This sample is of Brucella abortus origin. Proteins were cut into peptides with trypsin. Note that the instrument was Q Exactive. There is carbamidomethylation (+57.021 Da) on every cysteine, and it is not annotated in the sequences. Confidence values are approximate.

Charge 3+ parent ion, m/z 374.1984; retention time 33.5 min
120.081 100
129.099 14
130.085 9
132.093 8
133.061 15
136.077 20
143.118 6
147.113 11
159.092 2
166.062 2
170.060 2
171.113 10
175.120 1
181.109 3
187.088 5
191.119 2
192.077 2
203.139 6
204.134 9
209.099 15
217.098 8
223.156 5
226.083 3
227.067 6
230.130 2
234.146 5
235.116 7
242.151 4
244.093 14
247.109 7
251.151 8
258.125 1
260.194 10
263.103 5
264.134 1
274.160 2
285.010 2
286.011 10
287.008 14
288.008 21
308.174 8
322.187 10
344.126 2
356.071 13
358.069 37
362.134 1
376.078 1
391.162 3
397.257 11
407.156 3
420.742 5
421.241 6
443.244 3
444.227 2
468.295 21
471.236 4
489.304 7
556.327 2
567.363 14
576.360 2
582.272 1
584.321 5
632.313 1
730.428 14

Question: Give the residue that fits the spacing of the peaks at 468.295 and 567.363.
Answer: A difference of 99.068 is observed; it matches valine (V), residue mass 99.068.

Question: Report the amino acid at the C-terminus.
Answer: That is lysine (K).

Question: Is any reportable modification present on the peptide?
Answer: No.

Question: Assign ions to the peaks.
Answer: 120.08 Imm-F, 468.30 y4, 136.08 Imm-Y, 730.43 y6, 567.36 y5, 397.26 y3, 147.11 y1, 322.19 int. AHL, 130.09 y1-NH3, 308.17 int. VAH, 263.10 b2, 471.24 int. YVAH, 391.16 b3, 407.16 int. DQY

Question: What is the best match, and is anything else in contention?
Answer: FDQYVAHLK (prob. 0.99)

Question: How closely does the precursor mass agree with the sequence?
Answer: The error is +1.8 ppm relative to the theoretical m/z of 374.1977.

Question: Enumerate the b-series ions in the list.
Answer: b2 and b3.

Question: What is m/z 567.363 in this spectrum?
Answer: Peak m/z 567.363 -> y5: the last 5 residues (VAHLK), charge 1+.